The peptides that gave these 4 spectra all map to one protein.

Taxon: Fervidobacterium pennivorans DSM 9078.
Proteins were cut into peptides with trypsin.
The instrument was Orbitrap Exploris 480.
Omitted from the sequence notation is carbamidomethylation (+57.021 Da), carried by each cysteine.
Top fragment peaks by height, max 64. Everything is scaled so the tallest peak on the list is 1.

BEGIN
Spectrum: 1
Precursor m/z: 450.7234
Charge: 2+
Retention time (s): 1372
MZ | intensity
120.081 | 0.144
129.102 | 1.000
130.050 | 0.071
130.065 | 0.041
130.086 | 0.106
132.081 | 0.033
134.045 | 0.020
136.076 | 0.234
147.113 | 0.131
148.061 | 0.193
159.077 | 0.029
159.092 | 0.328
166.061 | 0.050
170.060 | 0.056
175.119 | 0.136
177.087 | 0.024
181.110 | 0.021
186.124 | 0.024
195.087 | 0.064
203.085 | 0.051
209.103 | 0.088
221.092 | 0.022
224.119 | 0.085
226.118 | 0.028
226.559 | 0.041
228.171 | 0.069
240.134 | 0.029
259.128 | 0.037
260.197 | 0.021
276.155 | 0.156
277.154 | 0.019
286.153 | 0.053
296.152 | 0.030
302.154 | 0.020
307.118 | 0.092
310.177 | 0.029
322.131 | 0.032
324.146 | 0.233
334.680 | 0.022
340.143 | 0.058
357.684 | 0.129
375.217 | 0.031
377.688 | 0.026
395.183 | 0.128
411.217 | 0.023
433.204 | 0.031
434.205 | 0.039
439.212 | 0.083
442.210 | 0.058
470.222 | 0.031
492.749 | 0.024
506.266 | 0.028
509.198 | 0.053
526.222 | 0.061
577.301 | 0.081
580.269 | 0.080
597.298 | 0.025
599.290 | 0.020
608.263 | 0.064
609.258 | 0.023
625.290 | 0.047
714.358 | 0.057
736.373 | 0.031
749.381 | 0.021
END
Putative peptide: WHAMVKE 99%
Fragment annotation: 159.092 is imm W, 324.146 is b2, 148.061 is y1, 276.155 is y2, 357.684 is y6²⁺, 395.183 is b3, 439.212 is internal-HAMV, 577.301 is y5, 130.050 is y1-H2O, 526.222 is b4, 340.143 is internal-HAM, 442.210 is precursor-NH3²⁺, 714.358 is y6, 625.290 is b5, 259.128 is y2-NH3, 296.152 is a2, 506.266 is y4, 597.298 is a5, 302.154 is internal-AMV

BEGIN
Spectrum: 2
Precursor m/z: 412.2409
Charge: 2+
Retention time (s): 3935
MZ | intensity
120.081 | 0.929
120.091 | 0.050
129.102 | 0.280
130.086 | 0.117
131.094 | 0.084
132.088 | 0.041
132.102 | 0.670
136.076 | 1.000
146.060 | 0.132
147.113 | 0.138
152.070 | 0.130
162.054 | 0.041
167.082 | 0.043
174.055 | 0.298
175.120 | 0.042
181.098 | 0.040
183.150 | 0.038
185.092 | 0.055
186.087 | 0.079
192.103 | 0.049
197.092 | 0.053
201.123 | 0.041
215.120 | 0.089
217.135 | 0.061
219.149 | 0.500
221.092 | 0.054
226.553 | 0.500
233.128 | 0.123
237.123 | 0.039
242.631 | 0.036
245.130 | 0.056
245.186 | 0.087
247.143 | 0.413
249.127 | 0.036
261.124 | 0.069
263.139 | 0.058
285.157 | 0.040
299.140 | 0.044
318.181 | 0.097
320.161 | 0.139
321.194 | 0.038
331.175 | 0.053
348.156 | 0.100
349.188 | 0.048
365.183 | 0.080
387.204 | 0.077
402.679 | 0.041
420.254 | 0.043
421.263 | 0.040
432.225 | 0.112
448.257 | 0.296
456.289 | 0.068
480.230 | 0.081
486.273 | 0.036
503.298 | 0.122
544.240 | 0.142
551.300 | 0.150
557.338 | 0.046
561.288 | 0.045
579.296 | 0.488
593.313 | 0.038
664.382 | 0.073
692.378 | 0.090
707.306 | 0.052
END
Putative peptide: KGYVMIL 85%
Fragment annotation: 136.076 is imm Y, 132.102 is y1, 579.296 is b5, 448.257 is b4, 551.300 is a5, 320.161 is internal-GYV, 692.378 is b6, 245.186 is y2, 664.382 is a6, 331.175 is b3-H2O, 349.188 is b3, 561.288 is b5-H2O, 321.194 is a3

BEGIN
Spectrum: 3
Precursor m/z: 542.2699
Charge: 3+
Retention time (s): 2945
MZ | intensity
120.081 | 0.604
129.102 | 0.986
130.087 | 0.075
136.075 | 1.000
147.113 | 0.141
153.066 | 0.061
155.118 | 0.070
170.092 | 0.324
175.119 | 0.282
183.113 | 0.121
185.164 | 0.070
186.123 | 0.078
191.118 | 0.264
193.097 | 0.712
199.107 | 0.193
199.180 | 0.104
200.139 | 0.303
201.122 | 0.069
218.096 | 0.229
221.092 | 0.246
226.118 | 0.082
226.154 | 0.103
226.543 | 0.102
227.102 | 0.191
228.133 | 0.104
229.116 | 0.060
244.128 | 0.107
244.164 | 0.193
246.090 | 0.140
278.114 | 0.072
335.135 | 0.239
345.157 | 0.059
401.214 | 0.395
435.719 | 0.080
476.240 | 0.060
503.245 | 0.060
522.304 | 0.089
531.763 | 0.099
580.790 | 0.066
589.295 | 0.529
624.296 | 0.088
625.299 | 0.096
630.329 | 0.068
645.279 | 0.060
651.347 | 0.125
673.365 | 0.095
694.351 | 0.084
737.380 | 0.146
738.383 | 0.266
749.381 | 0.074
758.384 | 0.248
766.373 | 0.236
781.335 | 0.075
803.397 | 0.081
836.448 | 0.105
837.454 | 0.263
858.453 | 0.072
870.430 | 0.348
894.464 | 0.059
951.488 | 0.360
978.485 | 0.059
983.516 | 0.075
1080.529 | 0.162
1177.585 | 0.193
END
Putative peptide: GYNIPEGKDEFTVR 99%
Fragment annotation: 136.075 is imm Y, 193.097 is a2, 120.081 is imm F, 589.295 is y10²⁺, 951.488 is y8, 200.139 is internal-NI-CO, 175.119 is y1, 221.092 is b2, 335.135 is b3, 766.373 is y6, 1177.585 is y10, 199.107 is internal-PE-CO, 227.102 is internal-PE, 1080.529 is y9, 651.347 is y5, 183.113 is internal-TV-H2O, 244.128 is internal-KD, 228.133 is internal-NI, 531.763 is y9-H2O²⁺, 522.304 is y4, 694.351 is y12-NH3²⁺, 186.123 is internal-GK, 278.114 is internal-YN, 201.122 is internal-TV, 894.464 is y7

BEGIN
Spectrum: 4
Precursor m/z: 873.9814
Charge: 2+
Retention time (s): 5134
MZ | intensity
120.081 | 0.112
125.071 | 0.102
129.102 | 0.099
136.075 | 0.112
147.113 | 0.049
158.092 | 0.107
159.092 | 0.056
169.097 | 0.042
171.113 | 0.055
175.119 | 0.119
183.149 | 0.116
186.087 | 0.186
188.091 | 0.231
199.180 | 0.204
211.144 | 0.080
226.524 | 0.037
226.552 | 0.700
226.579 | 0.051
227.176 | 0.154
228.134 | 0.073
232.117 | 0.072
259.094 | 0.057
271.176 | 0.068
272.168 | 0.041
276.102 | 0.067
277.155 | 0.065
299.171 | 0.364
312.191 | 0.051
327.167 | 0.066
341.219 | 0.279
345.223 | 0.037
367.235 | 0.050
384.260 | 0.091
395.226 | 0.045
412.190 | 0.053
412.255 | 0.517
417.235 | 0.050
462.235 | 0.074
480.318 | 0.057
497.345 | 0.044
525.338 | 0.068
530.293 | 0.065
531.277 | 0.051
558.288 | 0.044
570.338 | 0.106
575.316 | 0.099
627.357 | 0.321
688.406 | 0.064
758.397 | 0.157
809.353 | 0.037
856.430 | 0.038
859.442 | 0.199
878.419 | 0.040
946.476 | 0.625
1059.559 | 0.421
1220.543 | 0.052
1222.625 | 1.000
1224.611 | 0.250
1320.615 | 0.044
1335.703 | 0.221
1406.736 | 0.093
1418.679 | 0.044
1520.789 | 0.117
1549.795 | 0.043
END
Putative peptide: LINAIYLSTMGPQGLR 99%
Fragment annotation: 1222.625 is y11, 946.476 is y9, 412.255 is b4, 1059.559 is y10, 299.171 is internal-INA, 627.357 is y6, 341.219 is b3, 1335.703 is y12, 199.180 is a2, 859.442 is y8, 186.087 is internal-NA, 758.397 is y7, 227.176 is b2, 175.119 is y1, 1520.789 is y14, 136.075 is imm Y, 158.092 is y1-NH3, 570.338 is y5, 1406.736 is y13, 384.260 is a4, 462.235 is internal-NAIY, 228.134 is internal-IN, 271.176 is y2-NH3, 525.338 is b5, 530.293 is y10²⁺, 277.155 is internal-IY, 688.406 is b6, 171.113 is internal-GL, 395.226 is b4-NH3, 497.345 is a5, 345.223 is y3

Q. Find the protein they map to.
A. Probable glycine dehydrogenase (decarboxylating) subunit 1 (gcvPA, H9UCE7).

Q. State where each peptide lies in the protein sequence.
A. GYNIPEGKDEFTVR (40-53), KGYVMIL (305-311), LINAIYLSTMGPQGLR (336-351), WHAMVKE (397-403).

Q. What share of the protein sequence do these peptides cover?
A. Covered: 44 of 444 residues = 10%.